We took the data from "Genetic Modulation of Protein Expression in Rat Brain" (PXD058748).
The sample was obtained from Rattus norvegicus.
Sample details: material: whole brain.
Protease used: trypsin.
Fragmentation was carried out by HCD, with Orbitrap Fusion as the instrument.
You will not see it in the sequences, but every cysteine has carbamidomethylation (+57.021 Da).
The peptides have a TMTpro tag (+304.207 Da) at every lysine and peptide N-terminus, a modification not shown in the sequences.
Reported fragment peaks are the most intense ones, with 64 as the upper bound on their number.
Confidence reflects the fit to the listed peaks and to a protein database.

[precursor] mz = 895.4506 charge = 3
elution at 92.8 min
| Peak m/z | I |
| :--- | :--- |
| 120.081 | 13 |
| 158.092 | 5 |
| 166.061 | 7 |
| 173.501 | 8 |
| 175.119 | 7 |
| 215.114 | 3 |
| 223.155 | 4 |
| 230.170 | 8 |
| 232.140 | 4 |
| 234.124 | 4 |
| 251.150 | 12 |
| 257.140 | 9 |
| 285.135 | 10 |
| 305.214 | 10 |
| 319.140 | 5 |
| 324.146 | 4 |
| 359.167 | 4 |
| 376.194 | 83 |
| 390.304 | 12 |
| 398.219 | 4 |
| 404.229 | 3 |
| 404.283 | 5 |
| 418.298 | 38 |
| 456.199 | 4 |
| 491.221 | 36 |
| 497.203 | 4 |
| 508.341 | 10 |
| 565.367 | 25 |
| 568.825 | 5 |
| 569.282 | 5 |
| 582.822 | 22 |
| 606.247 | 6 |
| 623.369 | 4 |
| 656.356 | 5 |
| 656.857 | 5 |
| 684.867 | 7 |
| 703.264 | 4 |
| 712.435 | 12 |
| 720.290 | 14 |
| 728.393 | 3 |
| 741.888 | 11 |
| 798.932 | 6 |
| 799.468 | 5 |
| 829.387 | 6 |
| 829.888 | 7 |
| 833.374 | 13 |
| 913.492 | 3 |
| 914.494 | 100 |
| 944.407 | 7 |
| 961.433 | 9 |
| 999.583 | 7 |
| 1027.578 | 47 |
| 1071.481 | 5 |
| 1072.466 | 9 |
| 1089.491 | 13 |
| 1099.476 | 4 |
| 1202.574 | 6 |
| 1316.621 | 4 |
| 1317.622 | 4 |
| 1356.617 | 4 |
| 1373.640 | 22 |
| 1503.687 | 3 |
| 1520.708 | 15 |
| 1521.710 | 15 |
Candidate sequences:
- IFFSDIHFGNIQQINDDGSGR - 99%
Modifications: only the fixed ones; Calculated mass: 2683.3315 Da; Mass error: -0.6 ppm; Share of listed intensity explained: 90%; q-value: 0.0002; Taxon: Rattus norvegicus; Neutral mass: 2683.330 Da; Residues whose order the peaks leave open: G18-S19
Peaks accounted for:
mz,ion
175.12,y1+
232.14,y2+
376.19,y4+
491.22,y5+
606.25,y6+
720.29,y7+
833.37,y8+
961.43,y9+
1089.49,y10+
1202.57,y11+
1316.62,y12+
1373.64,y13+
1520.71,y14+
829.39,y15++
418.30,b1+
565.37,b2+
712.44,b3+
799.47,b4+
914.49,b5+
1027.58,b6+
582.82,b7++
656.36,b8++
684.87,b9++
741.89,b10++
158.09,y1-NH3+
215.11,y2-NH3+
359.17,y4-NH3+
703.26,y7-NH3+
944.41,y9-NH3+
1071.48,y10-H2O+
1072.47,y10-NH3+
1356.62,y13-NH3+
1503.69,y14-NH3+
390.30,a1+
999.58,a6+
223.16,IH-CO internal
251.15,IH internal
257.14,HF-CO internal
285.14,HF internal
319.14,FGN internal
398.22,IHF internal
456.20,HFGN internal
497.20,FFSD internal
120.08,imm F
305.21,intact tag
656.86,b8++ 13C
829.89,y15++ 13C
1317.62,y12+ 13C
1521.71,y14+ 13C